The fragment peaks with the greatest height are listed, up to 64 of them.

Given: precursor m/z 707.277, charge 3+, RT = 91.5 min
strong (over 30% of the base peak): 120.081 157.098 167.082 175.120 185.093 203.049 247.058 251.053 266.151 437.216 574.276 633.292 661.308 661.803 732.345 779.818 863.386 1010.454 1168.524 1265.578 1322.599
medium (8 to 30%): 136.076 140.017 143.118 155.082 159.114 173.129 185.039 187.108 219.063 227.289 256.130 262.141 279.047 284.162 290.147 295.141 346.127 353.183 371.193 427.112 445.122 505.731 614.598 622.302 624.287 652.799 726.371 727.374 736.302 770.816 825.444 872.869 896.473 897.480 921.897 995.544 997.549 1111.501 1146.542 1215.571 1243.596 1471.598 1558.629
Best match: EC[Methylthio]PSVSC[Methylthio]GPGTFMASHFDR
Chance of being right: 99%
Monoisotopic mass: 2118.8090 Da
Explained intensity: 77%
Bond coverage: 16 of 18
Protein: Ubiquitin-ribosomal protein eS31z fusion protein (RPS27AA, P59271)
Residues: 120-138
Species: Arabidopsis thaliana
Measured neutral mass: 2118.809 Da
Assignments:
175.120	y1
290.147	y2
437.216	y3
574.276	y4
661.308	y5
732.345	y6
863.386	y7
1010.454	y8
505.731	y8++
1111.501	y9
1168.524	y10
1265.578	y11
633.292	y11++
1322.599	y12
661.803	y12++
1471.598	y13
736.302	y13++
1558.629	y14
779.818	y14++
872.869	y16++
614.598	y17+++
279.047	b2
624.287	y11-H2O++
652.799	y12-H2O++
770.816	y14-H2O++
445.122	b4-H2O
251.053	a2
155.082	GP internal
157.098	PS-CO internal
159.114	SV-CO internal
167.082	PS-H2O internal
185.093	PS internal
187.108	SV internal
219.063	C[Methylthio]P-CO internal
247.058	C[Methylthio]P internal
256.130	PGT internal
266.151	PSV-H2O internal
284.162	PSV internal
371.193	PSVS internal
120.081	immonium F

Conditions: The biological material was derived from Arabidopsis thaliana. Peptides were produced with trypsin as the protease. The instrument was Orbitrap Exploris 480, and the fragmentation method was HCD.